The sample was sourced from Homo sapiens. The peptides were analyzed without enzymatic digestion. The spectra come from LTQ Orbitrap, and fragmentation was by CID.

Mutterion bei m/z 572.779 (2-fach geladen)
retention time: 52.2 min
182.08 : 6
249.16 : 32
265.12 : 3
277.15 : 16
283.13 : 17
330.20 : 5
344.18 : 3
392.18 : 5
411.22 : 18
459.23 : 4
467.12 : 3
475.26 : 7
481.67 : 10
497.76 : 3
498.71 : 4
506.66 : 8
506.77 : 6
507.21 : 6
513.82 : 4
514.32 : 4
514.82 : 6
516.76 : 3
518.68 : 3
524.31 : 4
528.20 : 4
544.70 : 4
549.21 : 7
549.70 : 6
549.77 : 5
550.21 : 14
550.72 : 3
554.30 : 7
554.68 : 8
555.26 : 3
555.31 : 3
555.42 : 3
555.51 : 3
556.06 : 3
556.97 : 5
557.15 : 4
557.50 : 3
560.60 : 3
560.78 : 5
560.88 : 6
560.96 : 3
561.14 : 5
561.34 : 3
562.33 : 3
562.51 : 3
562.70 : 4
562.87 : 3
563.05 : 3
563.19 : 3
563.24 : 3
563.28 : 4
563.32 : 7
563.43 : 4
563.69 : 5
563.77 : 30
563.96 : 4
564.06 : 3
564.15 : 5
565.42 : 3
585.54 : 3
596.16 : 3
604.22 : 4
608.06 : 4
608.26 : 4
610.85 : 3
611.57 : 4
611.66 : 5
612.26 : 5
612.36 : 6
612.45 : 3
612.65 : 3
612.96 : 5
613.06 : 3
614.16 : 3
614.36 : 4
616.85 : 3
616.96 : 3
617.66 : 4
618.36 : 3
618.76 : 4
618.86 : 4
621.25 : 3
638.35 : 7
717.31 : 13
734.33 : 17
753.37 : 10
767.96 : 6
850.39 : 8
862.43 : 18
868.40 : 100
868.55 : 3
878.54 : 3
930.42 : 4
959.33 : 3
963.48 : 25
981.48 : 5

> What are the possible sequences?
YLDDNIKTY (confidence 0.99)

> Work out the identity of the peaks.
y(1) (182.08), a(2) (249.16), y(2)-H2O (265.12), b(2) (277.15), y(2) (283.13), b(3) (392.18), y(3) (411.22), b(4) (507.21), y(4) (524.31), precursor-H2O++ (563.77), b(5)-NH3 (604.22), b(5) (621.25), y(5) (638.35), b(6)-NH3 (717.31), b(6) (734.33), y(6) (753.37), y(7)-H2O (850.39), b(7) (862.43), y(7) (868.40), b(8) (963.48), y(8) (981.48)

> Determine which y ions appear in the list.
y1, y2, y3, y4, y5, y6, y7 and y8.

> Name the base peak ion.
Peak at m/z 868.40, assigned y(7): the last 7 residues (DDNIKTY), charge 1+.

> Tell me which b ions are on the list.
b2, b3, b4, b5, b6, b7 and b8.

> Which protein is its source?
Ceruloplasmin (CP, P00450), residues 930 to 938.